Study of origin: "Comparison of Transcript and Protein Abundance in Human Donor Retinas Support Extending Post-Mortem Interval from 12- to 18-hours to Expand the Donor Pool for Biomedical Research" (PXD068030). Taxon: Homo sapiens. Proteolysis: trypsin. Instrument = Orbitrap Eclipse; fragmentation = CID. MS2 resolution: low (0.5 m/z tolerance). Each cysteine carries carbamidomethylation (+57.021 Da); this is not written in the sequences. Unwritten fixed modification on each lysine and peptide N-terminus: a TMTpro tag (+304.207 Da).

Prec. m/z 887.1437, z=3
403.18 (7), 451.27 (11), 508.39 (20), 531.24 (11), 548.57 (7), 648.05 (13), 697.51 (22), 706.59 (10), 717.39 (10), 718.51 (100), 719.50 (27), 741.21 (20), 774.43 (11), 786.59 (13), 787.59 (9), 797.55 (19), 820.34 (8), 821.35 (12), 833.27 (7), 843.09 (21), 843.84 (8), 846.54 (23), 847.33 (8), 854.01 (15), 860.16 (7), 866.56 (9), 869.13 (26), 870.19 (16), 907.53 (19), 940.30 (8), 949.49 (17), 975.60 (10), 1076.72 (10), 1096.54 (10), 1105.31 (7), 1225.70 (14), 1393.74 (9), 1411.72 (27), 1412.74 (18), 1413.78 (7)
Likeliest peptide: DSLSLEFESVCLEQPIGK (confidence 99%)
Backbone bonds with an ion: 11 of 17
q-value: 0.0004
Residues the ladder does not order: D1-L5, S9-V10, P15-I16
Peaks accounted for:
ion	m/z
y(1)	451.27
y(2)	508.39
y(4)	718.51
y(5)	846.54
y(6)	975.60
b(5)	820.34
b(6)	949.49
b(7)	1096.54
b(8)	1225.70
b(10)	1411.72
b(10)++	706.59
b(11)++	786.59
b(12)++	843.09
b(13)++	907.53
b(16)++	1076.72
b(17)++	1105.31
b(9)-H2O++	648.05
b(10)-H2O	1393.74
b(10)-H2O++	697.51
y(4) 13C	719.50
b(10) 13C	1412.74